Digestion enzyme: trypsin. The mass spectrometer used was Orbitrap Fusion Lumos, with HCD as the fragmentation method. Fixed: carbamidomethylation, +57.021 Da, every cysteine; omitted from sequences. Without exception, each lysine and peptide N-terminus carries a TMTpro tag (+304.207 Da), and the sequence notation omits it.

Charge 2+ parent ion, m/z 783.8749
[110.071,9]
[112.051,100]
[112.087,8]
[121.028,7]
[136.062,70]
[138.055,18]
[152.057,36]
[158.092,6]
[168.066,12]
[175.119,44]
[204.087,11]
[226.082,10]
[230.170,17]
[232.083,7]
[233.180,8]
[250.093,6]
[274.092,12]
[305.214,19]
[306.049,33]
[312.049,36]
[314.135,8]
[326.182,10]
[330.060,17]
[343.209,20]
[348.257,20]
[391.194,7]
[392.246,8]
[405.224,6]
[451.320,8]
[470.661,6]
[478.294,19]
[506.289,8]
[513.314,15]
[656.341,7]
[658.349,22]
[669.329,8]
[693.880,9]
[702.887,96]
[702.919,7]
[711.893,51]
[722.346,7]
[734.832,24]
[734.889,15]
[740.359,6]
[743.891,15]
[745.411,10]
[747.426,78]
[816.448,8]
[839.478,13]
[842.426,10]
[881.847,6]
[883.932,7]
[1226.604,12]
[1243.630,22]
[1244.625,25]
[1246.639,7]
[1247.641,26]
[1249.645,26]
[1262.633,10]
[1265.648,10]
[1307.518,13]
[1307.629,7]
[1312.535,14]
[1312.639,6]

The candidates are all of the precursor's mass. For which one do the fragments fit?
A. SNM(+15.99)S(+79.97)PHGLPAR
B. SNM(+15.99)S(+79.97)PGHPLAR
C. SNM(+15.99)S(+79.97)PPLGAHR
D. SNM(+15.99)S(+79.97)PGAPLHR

Candidate A, SNM(+15.99)S(+79.97)PHGLPAR.

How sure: 0.99
Peak annotations: y1 (175.119), y3 (343.209), y5 (513.314), y7 (747.426), b1 (392.246), b2 (506.289), y1-17 (158.092), y3-17 (326.182), y8-98 (816.448), b4-98 (722.346), a2 (478.294), precursor-98(2+) (734.889), internal-PHGL (405.224), Imm-H (110.071), Imm-R-17 (112.087), tag ion (305.214)